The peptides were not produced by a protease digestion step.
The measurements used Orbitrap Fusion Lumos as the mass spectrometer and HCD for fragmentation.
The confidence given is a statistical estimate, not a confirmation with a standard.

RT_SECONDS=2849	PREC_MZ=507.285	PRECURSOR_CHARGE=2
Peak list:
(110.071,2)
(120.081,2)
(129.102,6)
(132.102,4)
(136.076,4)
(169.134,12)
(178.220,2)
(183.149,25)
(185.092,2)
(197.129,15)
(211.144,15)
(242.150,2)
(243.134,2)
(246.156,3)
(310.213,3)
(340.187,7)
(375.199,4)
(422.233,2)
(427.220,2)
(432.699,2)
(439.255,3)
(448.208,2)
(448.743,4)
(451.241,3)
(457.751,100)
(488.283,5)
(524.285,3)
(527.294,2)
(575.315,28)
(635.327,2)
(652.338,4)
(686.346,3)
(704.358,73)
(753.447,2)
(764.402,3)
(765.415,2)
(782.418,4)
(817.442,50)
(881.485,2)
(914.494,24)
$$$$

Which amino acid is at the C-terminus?
Alanine [A].

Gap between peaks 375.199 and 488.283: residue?
It works out to 113.084, which fits leucine or isoleucine (L/I) (residue mass 113.084).

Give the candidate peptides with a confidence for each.
VPIESIERA (near certain, 99%)

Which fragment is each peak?
246.156  y2+
375.199  y3+
488.283  y4+
575.315  y5+
704.358  y6+
817.442  y7+
914.494  y8+
457.751  y8++
197.129  b2+
310.213  b3+
439.255  b4+
686.346  y6-H2O+
448.743  y8-H2O++
169.134  a2+
183.149  int(PI-CO)
211.144  int(PI)
243.134  int(IE)
340.187  int(PIE)
427.220  int(PIES)

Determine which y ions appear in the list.
y2, y3, y4, y5, y6, y7 and y8.

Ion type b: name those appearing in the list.
b2, b3 and b4.

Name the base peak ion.
For m/z 457.751, the assignment is y8++: the last 8 residues (PIESIERA), charge 2+.